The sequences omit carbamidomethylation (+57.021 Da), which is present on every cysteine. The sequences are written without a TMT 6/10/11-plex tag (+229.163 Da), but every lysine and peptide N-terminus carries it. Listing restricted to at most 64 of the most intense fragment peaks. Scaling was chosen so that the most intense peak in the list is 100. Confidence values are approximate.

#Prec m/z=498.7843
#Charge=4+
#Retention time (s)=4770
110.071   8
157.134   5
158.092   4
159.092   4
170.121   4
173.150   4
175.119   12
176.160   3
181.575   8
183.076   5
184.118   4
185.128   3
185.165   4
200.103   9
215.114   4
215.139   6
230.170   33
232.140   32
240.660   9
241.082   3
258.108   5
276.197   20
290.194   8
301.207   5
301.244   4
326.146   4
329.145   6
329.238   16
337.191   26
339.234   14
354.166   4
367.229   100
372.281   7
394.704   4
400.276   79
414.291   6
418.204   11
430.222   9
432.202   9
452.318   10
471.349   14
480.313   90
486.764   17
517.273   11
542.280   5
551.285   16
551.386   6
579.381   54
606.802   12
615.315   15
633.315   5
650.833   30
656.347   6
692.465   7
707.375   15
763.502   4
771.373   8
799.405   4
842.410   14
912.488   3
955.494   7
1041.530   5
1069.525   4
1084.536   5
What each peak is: imm H = 110.071 | int IA-CO = 157.134 | y1-NH3 = 158.092 | y1 = 175.119 | b1++ = 184.118 | int IA = 185.128 | int AQ = 200.103 | y2-NH3 = 215.114 | tag ion = 230.170 | y2 = 232.140 | b2++ = 240.660 | int QE = 258.108 | b3++ = 290.194 | int AQE = 329.145 | y6++ = 337.191 | a1 = 339.234 | b1 = 367.229 | y7++ = 394.704 | y4 = 418.204 | y8++ = 430.222 | a2 = 452.318 | b2 = 480.313 | y9++ = 486.764 | y5 = 517.273 | y10-H2O++ = 542.280 | y10++ = 551.285 | a3 = 551.386 | b3 = 579.381 | y11-NH3++ = 606.802 | y11++ = 615.315 | y12++ = 650.833 | y6-NH3 = 656.347 | b4 = 692.465 | y13++ = 707.375 | b5 = 763.502 | y7-NH3 = 771.373 | y8-NH3 = 842.410 | y9-NH3 = 955.494 | y10-NH3 = 1084.536
Potential peptides:
1. HLVIAQELADRVGEGR (confident)
Elemental formula: C83[13C]4H147N26[15N]O26
Calculated mass: 1991.1115 Da
Bonds covered: 14 of 15
Species: Mus musculus
Measured neutral mass: 1991.108 Da
Stretches of unproven order: G13-E14

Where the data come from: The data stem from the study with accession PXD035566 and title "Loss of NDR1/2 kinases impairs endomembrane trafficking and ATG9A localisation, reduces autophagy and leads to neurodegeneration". The sample originates from Mus musculus. Experimental condition: strain: C57BL/6J background; material: hippocampus; time: postnatal day 20; extract: total proteome (phospho-enrichment flow-through), high-pH reversed-phase fraction; tmt mix: 5 control and 5 Ndr1/2 double knockout hippocampi; fraction: high-pH fraction 4. The enzyme used for digestion was trypsin. Measured on Orbitrap Eclipse (HCD).